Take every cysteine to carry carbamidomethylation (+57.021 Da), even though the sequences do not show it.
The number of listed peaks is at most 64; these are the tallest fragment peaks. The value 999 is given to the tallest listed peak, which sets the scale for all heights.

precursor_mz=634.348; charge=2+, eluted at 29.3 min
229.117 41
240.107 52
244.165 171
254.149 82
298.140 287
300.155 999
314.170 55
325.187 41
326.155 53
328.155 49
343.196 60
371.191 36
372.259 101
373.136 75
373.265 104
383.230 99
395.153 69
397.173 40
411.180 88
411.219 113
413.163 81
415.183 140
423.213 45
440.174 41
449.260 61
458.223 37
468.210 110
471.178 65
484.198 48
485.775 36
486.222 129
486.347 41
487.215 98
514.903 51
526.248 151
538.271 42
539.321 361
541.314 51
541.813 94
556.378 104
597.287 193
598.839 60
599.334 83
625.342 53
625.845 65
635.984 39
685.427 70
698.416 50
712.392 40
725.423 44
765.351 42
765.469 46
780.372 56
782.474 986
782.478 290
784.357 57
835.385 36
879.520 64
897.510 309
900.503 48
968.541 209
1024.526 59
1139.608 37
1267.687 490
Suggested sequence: ADLADPEALKPK
Probability correct: 0.99
Mods: none; Formula: C56H94N14O19; Intensity explained: 58%; Bonds covered: 9 of 11; Protein match: Adenylosuccinate synthetase (purA, B8H3C9); Location: 148-159; Cleavage: one end was not made by the enzyme
Annotated peaks: 300.155 = b3 | 1267.687 = precursor | 539.321 = internal-PEALK | 897.510 = y8 | 782.478 = y7 | 298.140 = internal-PEA | 968.541 = y9 | 244.165 = y2 | 415.183 = internal-DLAD | 486.222 = b5 | 468.210 = b5-18 | 556.378 = y5 | 372.259 = y3 | 383.230 = y7-17(2+) | 413.163 = internal-ADPE | 685.427 = y6 | 625.845 = precursor-17(2+) | 449.260 = y8(2+) | 598.839 = y11(2+) | 343.196 = a4 | 1024.526 = b10 | 314.170 = internal-EAL | 625.342 = precursor-18(2+) | 541.314 = y10(2+) | 765.351 = b8-18 | 458.223 = a5 | 371.191 = b4

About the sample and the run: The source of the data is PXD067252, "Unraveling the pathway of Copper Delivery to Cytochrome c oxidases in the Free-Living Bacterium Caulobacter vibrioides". The sample is from Caulobacter vibrioides NA1000. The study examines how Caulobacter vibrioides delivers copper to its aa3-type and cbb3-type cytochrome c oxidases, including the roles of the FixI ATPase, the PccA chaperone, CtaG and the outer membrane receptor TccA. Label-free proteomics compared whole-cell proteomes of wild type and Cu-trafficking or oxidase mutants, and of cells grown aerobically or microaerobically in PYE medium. Conditions of this sample: strain: NA1000; material: whole cells. Protease: trypsin. The mass spectrometer was timsTOF Pro.